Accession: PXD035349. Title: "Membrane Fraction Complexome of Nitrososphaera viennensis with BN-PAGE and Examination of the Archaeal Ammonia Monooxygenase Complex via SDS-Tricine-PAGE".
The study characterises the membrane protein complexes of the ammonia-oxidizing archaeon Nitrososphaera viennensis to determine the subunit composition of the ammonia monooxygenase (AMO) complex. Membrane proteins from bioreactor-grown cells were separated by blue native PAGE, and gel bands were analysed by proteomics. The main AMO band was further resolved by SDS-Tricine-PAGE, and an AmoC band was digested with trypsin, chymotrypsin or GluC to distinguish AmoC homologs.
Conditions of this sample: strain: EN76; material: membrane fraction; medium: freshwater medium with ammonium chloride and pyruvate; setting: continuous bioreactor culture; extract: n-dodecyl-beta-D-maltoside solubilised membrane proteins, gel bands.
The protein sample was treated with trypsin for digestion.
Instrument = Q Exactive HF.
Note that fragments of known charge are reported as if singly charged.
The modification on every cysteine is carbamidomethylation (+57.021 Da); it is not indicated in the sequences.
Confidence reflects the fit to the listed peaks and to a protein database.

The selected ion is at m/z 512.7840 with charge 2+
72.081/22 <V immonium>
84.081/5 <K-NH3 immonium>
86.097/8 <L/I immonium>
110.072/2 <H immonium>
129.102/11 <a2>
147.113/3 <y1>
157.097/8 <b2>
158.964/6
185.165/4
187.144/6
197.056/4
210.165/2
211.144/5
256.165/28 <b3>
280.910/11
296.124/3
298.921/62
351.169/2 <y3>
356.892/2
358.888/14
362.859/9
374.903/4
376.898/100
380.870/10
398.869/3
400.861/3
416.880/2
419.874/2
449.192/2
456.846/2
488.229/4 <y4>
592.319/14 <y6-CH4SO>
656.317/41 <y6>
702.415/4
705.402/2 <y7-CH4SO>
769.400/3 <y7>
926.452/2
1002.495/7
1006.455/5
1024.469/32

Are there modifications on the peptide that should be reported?
Yes, the peptide bears oxidation on M8.

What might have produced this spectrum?
GVVIPAHM(ox)GK [99%]

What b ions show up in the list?
b2 and b3.

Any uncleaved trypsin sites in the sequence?
No.